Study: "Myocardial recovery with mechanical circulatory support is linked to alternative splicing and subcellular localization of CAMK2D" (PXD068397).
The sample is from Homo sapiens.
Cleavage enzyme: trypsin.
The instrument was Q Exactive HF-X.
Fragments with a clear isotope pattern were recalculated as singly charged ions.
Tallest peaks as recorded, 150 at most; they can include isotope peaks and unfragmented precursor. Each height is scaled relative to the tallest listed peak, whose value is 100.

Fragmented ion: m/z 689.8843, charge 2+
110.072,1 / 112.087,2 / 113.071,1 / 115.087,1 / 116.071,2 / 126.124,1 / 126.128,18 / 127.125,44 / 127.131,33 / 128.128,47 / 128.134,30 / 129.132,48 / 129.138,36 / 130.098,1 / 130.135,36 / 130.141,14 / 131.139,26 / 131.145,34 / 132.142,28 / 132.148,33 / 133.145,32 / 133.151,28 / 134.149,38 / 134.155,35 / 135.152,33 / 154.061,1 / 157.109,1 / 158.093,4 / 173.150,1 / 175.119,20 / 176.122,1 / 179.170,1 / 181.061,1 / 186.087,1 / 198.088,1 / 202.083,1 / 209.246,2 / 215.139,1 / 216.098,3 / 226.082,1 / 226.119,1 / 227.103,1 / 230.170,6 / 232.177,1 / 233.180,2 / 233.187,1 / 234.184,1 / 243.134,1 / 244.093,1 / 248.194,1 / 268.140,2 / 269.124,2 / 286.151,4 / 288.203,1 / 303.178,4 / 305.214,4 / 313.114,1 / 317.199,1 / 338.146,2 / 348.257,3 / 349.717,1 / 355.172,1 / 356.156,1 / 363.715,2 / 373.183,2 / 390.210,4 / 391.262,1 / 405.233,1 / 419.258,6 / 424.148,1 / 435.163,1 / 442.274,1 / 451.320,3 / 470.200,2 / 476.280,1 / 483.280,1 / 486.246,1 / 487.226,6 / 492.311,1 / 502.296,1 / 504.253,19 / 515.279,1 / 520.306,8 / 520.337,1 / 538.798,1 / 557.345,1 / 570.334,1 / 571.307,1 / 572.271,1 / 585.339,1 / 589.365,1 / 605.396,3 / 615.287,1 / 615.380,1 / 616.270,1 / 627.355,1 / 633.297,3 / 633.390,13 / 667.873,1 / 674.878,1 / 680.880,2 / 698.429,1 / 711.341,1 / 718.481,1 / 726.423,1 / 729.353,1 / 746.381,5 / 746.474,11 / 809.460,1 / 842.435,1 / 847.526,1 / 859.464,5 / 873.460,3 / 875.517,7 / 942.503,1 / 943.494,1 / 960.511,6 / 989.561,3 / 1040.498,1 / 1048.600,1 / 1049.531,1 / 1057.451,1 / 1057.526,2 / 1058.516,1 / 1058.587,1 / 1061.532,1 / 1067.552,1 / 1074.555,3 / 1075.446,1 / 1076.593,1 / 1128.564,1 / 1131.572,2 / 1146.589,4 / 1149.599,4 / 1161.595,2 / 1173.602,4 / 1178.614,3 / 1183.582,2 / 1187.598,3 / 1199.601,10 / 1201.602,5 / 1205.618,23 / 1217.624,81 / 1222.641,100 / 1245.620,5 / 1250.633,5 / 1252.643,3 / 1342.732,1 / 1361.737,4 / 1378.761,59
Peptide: (tmtpro)-NTLLENSQR
Confidence: secure
Molecular formula: C51[13C]7H100N16[15N]2O20 | Monoisotopic mass: 1377.7537 Da | Mass error: +0.3 ppm | Backbone bonds with an ion: 8 of 8 | From protein: Spermatogenesis-associated protein 20 (SPATA20, Q8TB22) | Organism: Homo sapiens | Observed mass: 1377.754 Da | Order taken from the database: none
What each peak is:
Imm-R-NH3	112.087
reporter ion	126.124
reporter ion	126.128
reporter ion	127.125
reporter ion	127.131
reporter ion	128.128
reporter ion	128.134
reporter ion	129.132
reporter ion	129.138
reporter ion	130.135
reporter ion	130.141
reporter ion	131.139
reporter ion	131.145
reporter ion	132.142
reporter ion	132.148
reporter ion	133.145
reporter ion	133.151
reporter ion	134.149
reporter ion	134.155
reporter ion	135.152
y1-H2O	157.109
y1-NH3	158.093
y1	175.119
y1 isotope	176.122
y2-NH3	286.151
y2	303.178
intact tag	305.214
y3-NH3	373.183
y3	390.210
a1	391.262
b1	419.258
y4-H2O	486.246
y4-NH3	487.226
a2	492.311
b2-H2O	502.296
y4	504.253
b2	520.306
a3	605.396
y5-H2O	615.287
b3-H2O	615.380
y5-NH3	616.270
y5	633.297
b3	633.390
precursor-H2O 2+	680.880
a4	718.481
y6-NH3	729.353
y6	746.381
b4	746.474
y7-NH3	842.435
a5	847.526
y7	859.464
b5	875.517
y8-H2O	942.503
y8-NH3	943.494
y8	960.511
b6	989.561
a7	1048.600
b7-H2O	1058.587
b7	1076.593
precursor	1378.761